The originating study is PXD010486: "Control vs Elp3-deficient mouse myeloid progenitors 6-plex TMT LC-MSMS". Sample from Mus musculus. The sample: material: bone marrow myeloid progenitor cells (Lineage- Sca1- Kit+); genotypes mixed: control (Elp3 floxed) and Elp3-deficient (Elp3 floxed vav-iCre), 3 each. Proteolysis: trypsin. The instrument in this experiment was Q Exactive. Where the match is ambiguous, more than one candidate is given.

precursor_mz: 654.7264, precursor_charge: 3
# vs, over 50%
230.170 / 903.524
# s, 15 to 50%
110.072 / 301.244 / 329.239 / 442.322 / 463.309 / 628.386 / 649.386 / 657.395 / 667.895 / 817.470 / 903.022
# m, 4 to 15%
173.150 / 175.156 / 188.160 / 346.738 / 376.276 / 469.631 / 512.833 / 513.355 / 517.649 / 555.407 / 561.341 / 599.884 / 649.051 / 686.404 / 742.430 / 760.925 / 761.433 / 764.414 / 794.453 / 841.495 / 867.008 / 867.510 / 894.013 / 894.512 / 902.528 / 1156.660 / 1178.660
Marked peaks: y1 +K(tmt) at 376.276; y2 +S at 463.309; y3 +W at 649.386; y4 +D at 764.414; y5++ +K(tmt) at 561.341; y7++ +NV at 667.895; y9++ +AD at 760.925; y10++ +I at 817.470; b1 +(tmt)-V at 329.239; b2 +I at 442.322; b3 +A at 513.355; b4 +D at 628.386; b5 +N at 742.430; b6 +V at 841.495; b7++ +K(tmt) at 599.884; b8++ +D at 657.395; a1 at 301.244; precursor-NH3+++ at 649.051; internal DNVK(tmt) at 686.404; cleaved tag at 230.170; y9++ 13C at 761.433
Ranking:
- (tmt)-VIADNVK(tmt)DWSK(tmt) - 0.99
Molecular formula: C81[13C]12H151N18[15N]3O24
Error: +1.0 ppm
Cleavages seen: 10 of 10
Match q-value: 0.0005
Protein match: Triosephosphate isomerase (Tpi1, P17751)
Residues: 150-160
Protein's organism: Mus musculus
Residues whose order the peaks leave open: none